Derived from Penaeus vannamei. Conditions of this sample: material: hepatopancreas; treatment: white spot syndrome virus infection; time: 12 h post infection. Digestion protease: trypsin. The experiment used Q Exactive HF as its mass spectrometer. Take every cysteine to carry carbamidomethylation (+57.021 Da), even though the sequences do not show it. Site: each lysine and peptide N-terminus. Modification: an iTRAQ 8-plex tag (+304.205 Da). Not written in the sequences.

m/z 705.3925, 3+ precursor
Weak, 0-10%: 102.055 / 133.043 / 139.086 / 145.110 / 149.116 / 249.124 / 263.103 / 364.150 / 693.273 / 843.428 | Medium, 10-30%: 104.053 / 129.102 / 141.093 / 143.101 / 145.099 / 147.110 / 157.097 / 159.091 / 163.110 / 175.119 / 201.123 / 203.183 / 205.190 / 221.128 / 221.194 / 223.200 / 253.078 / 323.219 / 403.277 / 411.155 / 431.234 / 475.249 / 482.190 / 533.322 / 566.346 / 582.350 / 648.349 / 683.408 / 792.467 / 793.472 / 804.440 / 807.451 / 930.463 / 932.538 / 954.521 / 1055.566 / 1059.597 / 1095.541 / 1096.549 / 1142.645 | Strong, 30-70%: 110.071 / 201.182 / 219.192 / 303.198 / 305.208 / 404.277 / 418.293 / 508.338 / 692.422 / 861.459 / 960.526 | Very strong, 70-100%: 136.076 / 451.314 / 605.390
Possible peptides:
1. IN(+0.98)DGVGVVTFDSPGK (confident)
Molecular formula: C80[13C]14H152N22[15N]2O30
Precursor mass error: +1.9 ppm
Neutral mass: 2113.156 Da
Annotation:
mz,ion
303.20,y3^2
364.15,int TFD
418.29,b1
451.31,y1
508.34,y2
533.32,b2
605.39,y3
648.35,b3
692.42,y4
804.44,b5
807.45,y5
861.46,b6
932.54,a7
954.52,y6
960.53,b7
1055.57,y7
1059.60,b8